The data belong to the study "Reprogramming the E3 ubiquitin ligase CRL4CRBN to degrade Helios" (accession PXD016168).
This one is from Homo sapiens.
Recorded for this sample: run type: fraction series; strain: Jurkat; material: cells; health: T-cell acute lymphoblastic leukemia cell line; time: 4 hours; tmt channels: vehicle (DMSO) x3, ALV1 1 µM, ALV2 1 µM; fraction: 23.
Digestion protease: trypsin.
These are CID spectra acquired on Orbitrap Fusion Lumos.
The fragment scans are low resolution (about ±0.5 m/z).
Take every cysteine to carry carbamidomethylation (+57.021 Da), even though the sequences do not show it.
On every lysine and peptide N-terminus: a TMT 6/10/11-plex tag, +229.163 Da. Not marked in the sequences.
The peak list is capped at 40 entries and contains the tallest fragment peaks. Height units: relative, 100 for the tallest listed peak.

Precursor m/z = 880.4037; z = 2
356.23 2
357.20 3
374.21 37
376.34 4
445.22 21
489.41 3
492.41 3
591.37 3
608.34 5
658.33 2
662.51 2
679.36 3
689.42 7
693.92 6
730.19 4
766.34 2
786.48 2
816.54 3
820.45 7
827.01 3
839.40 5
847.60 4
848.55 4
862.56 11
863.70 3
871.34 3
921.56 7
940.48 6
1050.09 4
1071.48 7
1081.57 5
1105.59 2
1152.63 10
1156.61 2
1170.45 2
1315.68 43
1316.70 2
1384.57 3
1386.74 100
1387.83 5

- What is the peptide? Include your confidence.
  SSWVMTCAYAPSGN
Confidence in the match: almost certain
Also possible: none in contention

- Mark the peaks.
  374.21 = y4+; 445.22 = y5+; 608.34 = y6+; 679.36 = y7+; 839.40 = y8+; 940.48 = y9+; 1071.48 = y10+; 1170.45 = y11+; 689.42 = b4+; 820.45 = b5+; 921.56 = b6+; 1081.57 = b7+; 1152.63 = b8+; 1315.68 = b9+; 1386.74 = b10+; 356.23 = y4-H2O+; 357.20 = y4-NH3+; 591.37 = y6-NH3+; 376.34 = a2+; 1316.70 = b9+ M+1; 1387.83 = b10+ M+1